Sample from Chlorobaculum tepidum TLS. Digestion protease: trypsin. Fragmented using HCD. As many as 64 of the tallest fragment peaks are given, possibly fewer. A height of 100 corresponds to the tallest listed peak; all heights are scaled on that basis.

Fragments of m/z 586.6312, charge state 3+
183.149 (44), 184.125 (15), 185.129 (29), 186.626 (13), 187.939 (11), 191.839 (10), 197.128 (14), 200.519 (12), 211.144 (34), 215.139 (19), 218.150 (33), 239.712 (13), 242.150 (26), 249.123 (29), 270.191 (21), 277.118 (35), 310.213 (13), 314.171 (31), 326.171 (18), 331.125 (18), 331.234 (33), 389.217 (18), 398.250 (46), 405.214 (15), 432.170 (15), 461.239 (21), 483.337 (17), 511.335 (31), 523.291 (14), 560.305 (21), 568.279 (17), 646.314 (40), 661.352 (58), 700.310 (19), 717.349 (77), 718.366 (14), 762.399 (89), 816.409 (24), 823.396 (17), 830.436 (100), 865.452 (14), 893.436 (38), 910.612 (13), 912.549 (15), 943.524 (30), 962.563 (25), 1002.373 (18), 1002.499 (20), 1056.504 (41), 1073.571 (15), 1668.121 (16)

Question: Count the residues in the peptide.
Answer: Length: 15 residues.

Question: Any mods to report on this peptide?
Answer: The answer is no.

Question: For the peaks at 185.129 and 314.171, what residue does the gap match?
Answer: The gap comes to 129.042. The residue that fits is glutamate (E), residue mass 129.043.

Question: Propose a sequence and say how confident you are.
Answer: ALEFLQYMTTNDLAK 99%

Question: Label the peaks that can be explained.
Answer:
762.399	y7
661.352	y6
1056.504	y9
893.436	y8
218.150	y2
331.234	y3
314.171	b3
185.129	b2
560.305	y5
461.239	b4
331.125	internal TND
389.217	internal FLQ
432.170	internal TTND
405.214	internal LQY
865.452	b7